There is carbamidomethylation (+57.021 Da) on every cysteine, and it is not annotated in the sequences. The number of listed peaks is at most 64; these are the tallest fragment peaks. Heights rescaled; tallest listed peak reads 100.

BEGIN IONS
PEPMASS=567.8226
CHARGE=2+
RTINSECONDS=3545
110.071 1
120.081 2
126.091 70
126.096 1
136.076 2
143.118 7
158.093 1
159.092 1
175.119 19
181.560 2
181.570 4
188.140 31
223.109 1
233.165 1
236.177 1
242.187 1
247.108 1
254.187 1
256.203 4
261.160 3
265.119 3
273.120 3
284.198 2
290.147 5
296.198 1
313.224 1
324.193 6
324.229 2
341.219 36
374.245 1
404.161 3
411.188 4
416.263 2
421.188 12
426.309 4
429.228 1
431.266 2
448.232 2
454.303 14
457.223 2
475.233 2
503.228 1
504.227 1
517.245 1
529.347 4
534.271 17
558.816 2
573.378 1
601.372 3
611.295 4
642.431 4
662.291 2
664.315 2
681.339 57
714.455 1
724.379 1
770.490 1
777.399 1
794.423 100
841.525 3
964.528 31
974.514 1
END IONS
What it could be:
  K[Acetyl]K[Acetyl]IFLMDR (confidence 90%)
PTMs: acetylation on K1 and acetylation on K2 | Chemical formula: C52H87N13O13S | Precursor error: +3.5 ppm | Intensity explained: 82% | Source protein: NAD-dependent malic enzyme, mitochondrial (MAE1, P36013) | Position in protein: 414-421 | Protein's organism: Saccharomyces cerevisiae | Measured neutral mass: 1133.631 Da
Assigned peaks:
ion	m/z
y(1)	175.119
y(2)	290.147
y(3)	421.188
y(4)	534.271
y(5)	681.339
y(6)	794.423
y(7)	964.528
b(2)	341.219
b(3)	454.303
b(4)	601.372
b(5)	714.455
y(1)-NH3	158.093
y(2)-NH3	273.120
y(3)-NH3	404.161
y(4)-NH3	517.245
y(5)-NH3	664.315
y(6)-NH3	777.399
b(2)-NH3	324.193
a(1)	143.118
a(2)	313.224
a(3)	426.309
a(4)	573.378
precursor-H2O 2+	558.816
int(IF-CO)	233.165
int(K[Acetyl]I-CO)	256.203
int(IF)	261.160
int(K[Acetyl]I)	284.198
int(IFL)	374.245
int(K[Acetyl]IF)	431.266
immonium F	120.081
immonium K(ac)-NH3	126.091

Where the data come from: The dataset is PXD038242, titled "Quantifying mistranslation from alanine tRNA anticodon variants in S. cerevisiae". Taxonomy: Saccharomyces cerevisiae. Conditions of this sample: material: cells; medium: medium lacking leucine and uracil. For digestion, trypsin was used. These are HCD spectra acquired on Orbitrap Eclipse.